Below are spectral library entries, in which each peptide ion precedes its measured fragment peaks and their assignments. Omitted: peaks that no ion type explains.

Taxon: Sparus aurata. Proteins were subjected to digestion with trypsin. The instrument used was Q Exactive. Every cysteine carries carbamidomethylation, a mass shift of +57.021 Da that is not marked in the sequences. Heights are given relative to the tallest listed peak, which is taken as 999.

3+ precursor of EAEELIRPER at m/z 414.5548
86.097 999 Imm-L/I
102.055 389 a1
112.087 69 Imm-R-NH3
158.092 41 y1-NH3
173.091 98 a2
175.118 276 y1
183.076 162 b2-H2O
241.081 83 int EE-H2O
259.091 60 int EE
279.160 138 y4++
312.117 47 b3-H2O
335.701 240 y5++
392.243 376 y6++
401.212 147 y3
447.759 144 y7-H2O++
456.764 378 y7++
512.280 309 y8-H2O++
521.285 332 y8++
540.286 81 y4-NH3
556.803 95 y9++
653.369 53 y5-NH3
Est. probability: 99%

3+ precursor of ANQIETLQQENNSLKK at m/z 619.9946
129.102 999 y1-H2O
130.086 301 y1-NH3
147.112 743 y1
158.091 121 a2
169.060 212 b2-NH3
186.086 372 b2
275.206 171 y2
297.118 187 b3-NH3
314.144 200 b3
535.782 124 y9-H2O++
536.276 170 y9-NH3++
589.366 117 y5
651.850 195 y11++
703.406 169 y6
707.367 235 y12-H2O++
716.370 310 y12++
772.913 158 y13++
828.433 128 y14-NH3++
832.450 183 y7
943.479 121 y8-NH3
960.502 210 y8
1071.540 164 y9-NH3
1088.565 230 y9
Est. probability: 99%